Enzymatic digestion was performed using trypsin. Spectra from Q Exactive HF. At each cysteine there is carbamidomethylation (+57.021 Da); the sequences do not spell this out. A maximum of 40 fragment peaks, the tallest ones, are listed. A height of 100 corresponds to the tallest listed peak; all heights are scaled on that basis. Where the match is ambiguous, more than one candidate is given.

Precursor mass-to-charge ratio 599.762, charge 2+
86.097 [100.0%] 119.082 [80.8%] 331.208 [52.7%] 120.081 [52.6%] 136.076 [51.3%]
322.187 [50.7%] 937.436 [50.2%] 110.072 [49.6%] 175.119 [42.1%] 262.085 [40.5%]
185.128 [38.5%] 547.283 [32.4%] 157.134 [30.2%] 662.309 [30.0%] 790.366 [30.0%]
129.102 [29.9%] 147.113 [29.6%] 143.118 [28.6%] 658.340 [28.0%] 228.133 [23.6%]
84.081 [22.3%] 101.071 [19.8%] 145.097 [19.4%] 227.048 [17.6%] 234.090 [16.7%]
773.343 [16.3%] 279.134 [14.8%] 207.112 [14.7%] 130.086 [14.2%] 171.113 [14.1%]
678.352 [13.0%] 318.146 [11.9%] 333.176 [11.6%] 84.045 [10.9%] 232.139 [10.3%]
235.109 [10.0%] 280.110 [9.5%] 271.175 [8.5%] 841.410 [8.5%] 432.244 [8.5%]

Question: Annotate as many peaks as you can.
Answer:
imm. Q-NH3: 84.045
imm. Q: 101.071
imm. F: 120.081
y1: 175.119
y2: 232.139
a2: 234.090
b2: 262.085
y3: 331.208
y5: 547.283
y6: 662.309
y7-NH3: 773.343
y7: 790.366
y8: 937.436

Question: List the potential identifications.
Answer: TCFQDTDVGR
Confidence: 99%

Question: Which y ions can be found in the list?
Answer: y1, y2, y3, y5, y6, y7 and y8.